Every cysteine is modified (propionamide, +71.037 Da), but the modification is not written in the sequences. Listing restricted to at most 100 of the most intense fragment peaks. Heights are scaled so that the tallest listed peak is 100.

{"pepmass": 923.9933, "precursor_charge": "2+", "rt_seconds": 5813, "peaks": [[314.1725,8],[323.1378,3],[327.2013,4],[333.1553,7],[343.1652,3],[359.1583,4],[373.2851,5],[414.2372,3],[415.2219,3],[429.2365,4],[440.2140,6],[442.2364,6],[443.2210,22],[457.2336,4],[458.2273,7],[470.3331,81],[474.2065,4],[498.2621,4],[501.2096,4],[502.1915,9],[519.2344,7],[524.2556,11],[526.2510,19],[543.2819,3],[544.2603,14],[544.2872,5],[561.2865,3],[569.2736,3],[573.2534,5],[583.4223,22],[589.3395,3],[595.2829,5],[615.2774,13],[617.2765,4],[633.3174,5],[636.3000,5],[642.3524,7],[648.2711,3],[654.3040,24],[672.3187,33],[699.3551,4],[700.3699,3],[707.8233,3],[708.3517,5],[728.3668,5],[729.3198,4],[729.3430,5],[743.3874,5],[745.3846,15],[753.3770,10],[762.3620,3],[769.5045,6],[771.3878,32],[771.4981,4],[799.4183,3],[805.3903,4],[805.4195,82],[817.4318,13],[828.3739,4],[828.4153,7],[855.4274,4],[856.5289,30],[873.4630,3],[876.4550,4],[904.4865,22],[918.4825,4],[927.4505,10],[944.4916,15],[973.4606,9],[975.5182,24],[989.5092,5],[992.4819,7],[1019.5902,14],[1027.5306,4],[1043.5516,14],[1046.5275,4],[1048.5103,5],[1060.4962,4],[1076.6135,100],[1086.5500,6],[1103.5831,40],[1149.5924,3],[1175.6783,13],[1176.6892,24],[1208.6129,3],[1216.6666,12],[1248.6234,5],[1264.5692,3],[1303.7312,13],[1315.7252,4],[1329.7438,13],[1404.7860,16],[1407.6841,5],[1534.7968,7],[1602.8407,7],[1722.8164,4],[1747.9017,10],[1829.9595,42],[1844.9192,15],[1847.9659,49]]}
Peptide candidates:
1. DVVETQVGYSWLPLLK, probability 90%
Calculated monoisotopic mass: 1845.9877 Da; Error: -8.4 ppm; Taxon: Homo sapiens
Fragment annotation: y3 373.29, y4 470.33, y5 583.42, y6 769.50, y7 856.53, y8 1019.59, y9 1076.61, y10 1175.68, y11 1303.73, y12 1404.79, b3 314.17, b4 443.22, b5 544.26, b6 672.32, b7 771.39, b8 828.42, b11 1264.57, b5-H2O 526.25, b6-H2O 654.30, b7-H2O 753.38, b9-H2O 973.46, b10-H2O 1060.50, a4 415.22, int(ETQ) 359.16, int(VVET) 429.24, int(VETQ) 458.23

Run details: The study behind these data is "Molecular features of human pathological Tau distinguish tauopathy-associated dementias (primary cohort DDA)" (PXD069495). The sample derives from Homo sapiens. Experimental condition: material: cerebral cortex; clinical group: chronic traumatic encephalopathy; extract: sarkosyl-insoluble fraction. Digestion of the proteins employed trypsin. The instrument in this experiment was timsTOF Pro.